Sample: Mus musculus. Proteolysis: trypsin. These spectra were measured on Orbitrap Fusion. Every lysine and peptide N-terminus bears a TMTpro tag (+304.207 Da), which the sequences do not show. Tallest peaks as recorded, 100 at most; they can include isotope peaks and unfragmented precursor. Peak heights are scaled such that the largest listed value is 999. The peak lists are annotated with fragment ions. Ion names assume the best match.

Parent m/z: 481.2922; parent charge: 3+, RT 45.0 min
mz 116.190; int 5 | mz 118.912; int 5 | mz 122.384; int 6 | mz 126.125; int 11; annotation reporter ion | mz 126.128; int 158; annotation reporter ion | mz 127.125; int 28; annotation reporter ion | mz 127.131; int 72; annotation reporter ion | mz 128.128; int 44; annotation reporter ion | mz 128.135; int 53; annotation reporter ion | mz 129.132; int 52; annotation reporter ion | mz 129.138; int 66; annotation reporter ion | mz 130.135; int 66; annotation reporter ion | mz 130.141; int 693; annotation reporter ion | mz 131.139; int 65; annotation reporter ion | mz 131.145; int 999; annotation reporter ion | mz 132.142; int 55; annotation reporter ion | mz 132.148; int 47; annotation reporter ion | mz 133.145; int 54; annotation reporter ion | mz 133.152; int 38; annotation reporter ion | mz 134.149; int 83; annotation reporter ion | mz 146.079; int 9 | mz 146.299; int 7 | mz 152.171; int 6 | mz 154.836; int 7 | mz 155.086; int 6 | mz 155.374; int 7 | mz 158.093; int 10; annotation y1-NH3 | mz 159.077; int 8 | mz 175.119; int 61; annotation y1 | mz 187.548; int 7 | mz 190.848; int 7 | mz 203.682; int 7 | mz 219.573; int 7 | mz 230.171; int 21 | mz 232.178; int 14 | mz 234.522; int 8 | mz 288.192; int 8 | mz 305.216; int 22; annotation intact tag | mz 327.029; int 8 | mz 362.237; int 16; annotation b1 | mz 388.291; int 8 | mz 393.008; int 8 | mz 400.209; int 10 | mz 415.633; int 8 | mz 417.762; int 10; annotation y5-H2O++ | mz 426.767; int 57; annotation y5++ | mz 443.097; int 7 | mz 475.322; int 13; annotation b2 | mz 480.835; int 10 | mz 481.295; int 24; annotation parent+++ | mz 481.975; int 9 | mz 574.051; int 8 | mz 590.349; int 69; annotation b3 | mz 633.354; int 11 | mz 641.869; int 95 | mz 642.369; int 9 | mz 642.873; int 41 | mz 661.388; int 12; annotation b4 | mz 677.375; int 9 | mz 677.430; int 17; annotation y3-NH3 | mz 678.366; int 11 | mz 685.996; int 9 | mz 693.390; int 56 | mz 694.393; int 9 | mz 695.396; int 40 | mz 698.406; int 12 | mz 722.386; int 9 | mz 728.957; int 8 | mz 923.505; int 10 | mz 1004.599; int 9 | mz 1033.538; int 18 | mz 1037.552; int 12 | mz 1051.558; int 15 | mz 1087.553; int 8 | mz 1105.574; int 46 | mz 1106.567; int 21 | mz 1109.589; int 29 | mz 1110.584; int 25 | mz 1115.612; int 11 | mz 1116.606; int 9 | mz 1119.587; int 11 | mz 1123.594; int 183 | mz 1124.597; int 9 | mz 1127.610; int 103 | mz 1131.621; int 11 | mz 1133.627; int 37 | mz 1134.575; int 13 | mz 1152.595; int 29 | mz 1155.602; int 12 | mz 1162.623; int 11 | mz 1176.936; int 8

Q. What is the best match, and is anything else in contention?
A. GLDASSKR
Estimated confidence: probable
Alternative assignments: none found

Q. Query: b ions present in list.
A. b1, b2, b3 and b4.

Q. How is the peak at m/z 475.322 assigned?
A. The peak at m/z 475.322 is assigned to b2, which represents the first 2 residues (GL), charge 1+.

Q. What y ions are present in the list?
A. y1 and y5.